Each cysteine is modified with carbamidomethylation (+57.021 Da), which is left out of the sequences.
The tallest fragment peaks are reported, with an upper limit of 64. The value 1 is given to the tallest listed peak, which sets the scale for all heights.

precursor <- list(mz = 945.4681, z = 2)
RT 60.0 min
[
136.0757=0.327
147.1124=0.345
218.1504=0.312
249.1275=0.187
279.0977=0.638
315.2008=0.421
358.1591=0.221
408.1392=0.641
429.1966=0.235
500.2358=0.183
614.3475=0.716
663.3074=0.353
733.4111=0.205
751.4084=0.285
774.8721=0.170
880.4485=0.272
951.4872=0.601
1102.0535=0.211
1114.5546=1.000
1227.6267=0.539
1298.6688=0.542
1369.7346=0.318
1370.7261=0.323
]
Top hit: YDELAALYAEHPDLAAK
Match probability: 99%
Modified residues: none | Formula: C86H128N20O28 | Intensity explained: 78% | Bonds covered: 11 of 16 | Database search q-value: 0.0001 | Species: Aspergillus brasiliensis | Observed mass: 1888.922 Da | Residues the ladder does not order: Y1-D2, L4-A5, P12-A15
Ion assignments: {"imm Y": 136.0757, "y1": 147.1124, "y2": 218.1504, "b2": 279.0977, "DEL internal": 358.1591, "b3": 408.1392, "DELA internal": 429.1966, "y6": 614.3475, "b6": 663.3074, "y7": 751.4084, "y8": 880.4485, "y9": 951.4872, "y10": 1114.5546, "y11": 1227.6267, "y12": 1298.6688}

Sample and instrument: This sample is of Aspergillus brasiliensis CBS 101740 origin. Sample conditions: strain: CBS 101740; material: conidia; treatment: pulsed light; dose: 1.24 J/cm2. Cleavage enzyme: trypsin. For these measurements the instrument was Q Exactive HF.